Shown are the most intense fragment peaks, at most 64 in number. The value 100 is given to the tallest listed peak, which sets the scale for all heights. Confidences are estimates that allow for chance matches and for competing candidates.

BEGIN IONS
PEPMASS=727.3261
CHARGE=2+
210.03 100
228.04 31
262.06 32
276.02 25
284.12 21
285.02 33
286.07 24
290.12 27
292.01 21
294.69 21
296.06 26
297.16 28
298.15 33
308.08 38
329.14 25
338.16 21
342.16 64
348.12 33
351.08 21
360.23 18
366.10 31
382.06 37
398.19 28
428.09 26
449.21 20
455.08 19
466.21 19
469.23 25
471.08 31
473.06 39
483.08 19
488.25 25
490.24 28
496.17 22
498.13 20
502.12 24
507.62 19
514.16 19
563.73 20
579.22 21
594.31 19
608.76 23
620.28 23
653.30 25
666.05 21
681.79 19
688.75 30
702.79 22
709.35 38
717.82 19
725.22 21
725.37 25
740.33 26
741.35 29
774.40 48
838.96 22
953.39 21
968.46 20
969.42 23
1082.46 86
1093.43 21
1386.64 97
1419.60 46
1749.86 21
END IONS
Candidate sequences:
1. GSNLNNNSYWER (0.90)
Modifications: none | Molecular formula: C61H88N20O22 | Calculated mass: 1452.6382 Da | Precursor error: -0.4 ppm | Cleavages seen: 4 of 11 | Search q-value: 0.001 | Protein: Membrane-anchored lipid-binding protein LAM1 (LAM1, P38851) | Protein positions: 811-822 | Residues the ladder does not order: G1-L4, W10-R12
Interpreted peaks: 490.24 [y3], 653.30 [y4], 740.33 [y5], 1082.46 [y8]

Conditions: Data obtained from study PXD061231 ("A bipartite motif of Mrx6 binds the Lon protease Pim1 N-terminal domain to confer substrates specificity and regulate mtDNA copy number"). The sample was obtained from Saccharomyces cerevisiae. The study asks how the Pet20-domain protein Mrx6, with Pet20 and Mam33, regulates mitochondrial DNA copy number in budding yeast through the Lon protease Pim1. Mitochondrial proteomes and immunoprecipitates from wild-type and mutant strains were analysed by LC-MS/MS to find proteins stabilised when the Mrx6-Pim1 interaction is lost. The sample: material: mitochondria. Proteins were cut into peptides with trypsin. MS used: impact II. Fragment peaks have been charge-reduced to 1+ wherever their charge could be determined.